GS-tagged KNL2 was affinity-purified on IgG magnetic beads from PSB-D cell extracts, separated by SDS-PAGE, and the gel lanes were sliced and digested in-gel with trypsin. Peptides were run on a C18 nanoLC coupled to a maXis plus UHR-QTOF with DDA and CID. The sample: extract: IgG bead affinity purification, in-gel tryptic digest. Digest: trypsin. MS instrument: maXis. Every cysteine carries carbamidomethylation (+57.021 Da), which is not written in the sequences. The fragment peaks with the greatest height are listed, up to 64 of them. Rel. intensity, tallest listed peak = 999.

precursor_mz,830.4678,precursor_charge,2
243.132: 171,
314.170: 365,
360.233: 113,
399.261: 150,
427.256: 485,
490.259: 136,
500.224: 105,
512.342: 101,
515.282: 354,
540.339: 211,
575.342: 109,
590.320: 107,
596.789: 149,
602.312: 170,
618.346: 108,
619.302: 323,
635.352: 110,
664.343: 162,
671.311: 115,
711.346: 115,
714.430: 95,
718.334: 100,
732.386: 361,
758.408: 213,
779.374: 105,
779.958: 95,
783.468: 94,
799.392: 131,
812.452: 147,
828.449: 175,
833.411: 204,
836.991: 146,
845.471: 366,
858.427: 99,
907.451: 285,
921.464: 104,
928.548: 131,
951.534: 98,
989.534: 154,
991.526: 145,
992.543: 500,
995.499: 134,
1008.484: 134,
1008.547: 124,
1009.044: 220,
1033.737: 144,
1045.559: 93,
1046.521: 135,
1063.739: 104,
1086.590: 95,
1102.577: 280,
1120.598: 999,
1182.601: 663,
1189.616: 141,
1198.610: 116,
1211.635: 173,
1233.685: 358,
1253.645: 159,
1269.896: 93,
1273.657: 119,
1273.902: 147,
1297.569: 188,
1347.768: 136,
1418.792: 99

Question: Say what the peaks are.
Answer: 490.259 y5 | 619.302 y6 | 732.386 y7 | 845.471 y8 | 992.543 y9 | 1120.598 y10 | 1233.685 y11 | 243.132 b2 | 314.170 b3 | 427.256 b4 | 540.339 b5 | 928.548 b8 | 828.449 y8-NH3 | 1102.577 y10-H2O | 399.261 a4 | 512.342 a5

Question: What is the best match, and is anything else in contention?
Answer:
#1 IEALIQFILEQGASK: 99%

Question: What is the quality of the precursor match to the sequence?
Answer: m/z (calc) = 830.4694; error = -2.0 ppm.

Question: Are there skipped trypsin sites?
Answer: Count: 0.

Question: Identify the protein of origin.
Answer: Glutamate--tRNA ligase, cytoplasmic (At5g26710, O82462), residues 484 to 498 (not unique: other genes encoding it, 3).